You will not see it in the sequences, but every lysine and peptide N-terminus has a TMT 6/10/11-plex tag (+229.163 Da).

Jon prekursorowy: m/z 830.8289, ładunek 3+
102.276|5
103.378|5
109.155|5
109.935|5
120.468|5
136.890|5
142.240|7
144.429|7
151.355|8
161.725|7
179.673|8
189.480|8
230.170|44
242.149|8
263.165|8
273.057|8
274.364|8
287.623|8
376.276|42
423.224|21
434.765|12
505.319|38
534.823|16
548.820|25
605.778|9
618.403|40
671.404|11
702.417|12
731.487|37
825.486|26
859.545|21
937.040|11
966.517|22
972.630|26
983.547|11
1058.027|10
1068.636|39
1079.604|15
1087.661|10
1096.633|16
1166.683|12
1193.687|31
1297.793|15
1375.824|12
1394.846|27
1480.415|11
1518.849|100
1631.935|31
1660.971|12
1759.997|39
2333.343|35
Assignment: VEGRPGASLPPLDLQLLEK 99%
PTMs: only the fixed ones; Elemental formula: C107[13C]8H194N26[15N]2O32; Calculated monoisotopic mass: 2489.4623 Da; Precursor error: +1.0 ppm; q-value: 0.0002; Protein match: Pyruvate carboxylase (PC, A0A8C0SH61); Taxon: Canis lupus; Order not fixed by the main ion series: V1-R4, P5-G6, A7-S8, P11-L12
What each peak is:
| m/z | ion |
|---|---|
| 230.170 | cleaved tag |
| 242.149 | internal-LQ |
| 376.276 | y1 |
| 423.224 | internal-PPLD |
| 505.319 | y2 |
| 548.820 | b9 2+ |
| 618.403 | y3 |
| 671.404 | b4 |
| 702.417 | b12 2+ |
| 731.487 | y4 |
| 825.486 | b6 |
| 859.545 | y5 |
| 937.040 | b16 2+ |
| 966.517 | b8-NH3 |
| 972.630 | y6 |
| 983.547 | b8 |
| 1068.636 | a9 |
| 1079.604 | b9-NH3 |
| 1087.661 | y7 |
| 1096.633 | b9 |
| 1193.687 | b10 |
| 1297.793 | y9 |
| 1394.846 | y10 |
| 1518.849 | b13 |
| 1631.935 | b14 |
| 1759.997 | b15 |

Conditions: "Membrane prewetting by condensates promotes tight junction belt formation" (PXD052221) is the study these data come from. Origin (species): Canis lupus familiaris. The sample: strain: MDCK-II. Protease for the digest: trypsin. Mass spectrometer used: Orbitrap Fusion Lumos.